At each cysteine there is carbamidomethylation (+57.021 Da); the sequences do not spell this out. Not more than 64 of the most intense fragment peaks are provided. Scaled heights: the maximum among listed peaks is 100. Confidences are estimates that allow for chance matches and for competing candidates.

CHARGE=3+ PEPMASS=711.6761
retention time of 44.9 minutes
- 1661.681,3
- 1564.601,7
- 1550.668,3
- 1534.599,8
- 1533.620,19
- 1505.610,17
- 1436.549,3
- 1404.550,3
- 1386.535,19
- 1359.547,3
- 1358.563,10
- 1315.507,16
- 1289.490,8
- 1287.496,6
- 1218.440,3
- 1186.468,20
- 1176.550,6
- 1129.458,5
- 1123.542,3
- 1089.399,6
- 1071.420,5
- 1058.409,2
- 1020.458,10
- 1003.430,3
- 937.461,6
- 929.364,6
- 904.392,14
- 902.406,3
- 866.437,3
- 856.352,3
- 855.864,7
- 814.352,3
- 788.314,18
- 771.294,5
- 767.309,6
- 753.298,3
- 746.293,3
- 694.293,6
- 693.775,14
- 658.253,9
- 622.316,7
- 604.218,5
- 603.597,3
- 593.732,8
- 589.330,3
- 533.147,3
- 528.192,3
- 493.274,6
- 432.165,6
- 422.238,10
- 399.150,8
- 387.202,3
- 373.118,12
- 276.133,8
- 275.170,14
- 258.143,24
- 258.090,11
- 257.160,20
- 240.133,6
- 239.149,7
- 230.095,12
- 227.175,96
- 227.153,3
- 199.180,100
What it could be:
#1 LLVPCDCVRPGEDEAFQK (0.99)
PTMs: only the fixed ones
Calculated monoisotopic mass: 2132.0031 Da
Share of listed intensity explained: 59%
Cleavages seen: 10 of 17
Protein: CCR4-NOT transcription complex subunit 1 (LMXM_21_0800, E9AV48)
Location: 1648-1665
Species: Leishmania mexicana
Neutral mass: 2132.006 Da
Assignments:
199.180 a2
227.175 b2
258.143 y2-NH3
257.160 y2-H2O
788.314 PCDCVR internal
275.170 y2
904.392 y15 2+
230.095 PC-CO internal
373.118 PCD internal
258.090 PC internal
422.238 y3
1020.458 y9
276.133 FQ internal
399.150 PGED internal
855.864 y14 2+
622.316 y5
493.274 y4
1176.550 y10
1003.430 y9-NH3
1550.668 y13
533.147 PCDC internal
528.192 PGEDE internal

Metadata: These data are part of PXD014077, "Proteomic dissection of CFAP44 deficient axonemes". The sample was prepared from Leishmania mexicana MHOM/GT/2001/U1103. Conditions of this sample: strain: MHOM/GT/2001/U1103 Cas9 T7; material: flagellar skeletons (axonemes) of promastigotes; genotype: parental (Cas9 T7); extract: detergent- and salt-insoluble flagellar skeleton fraction. Protease used: trypsin. Spectra were recorded on Q Exactive using HCD fragmentation.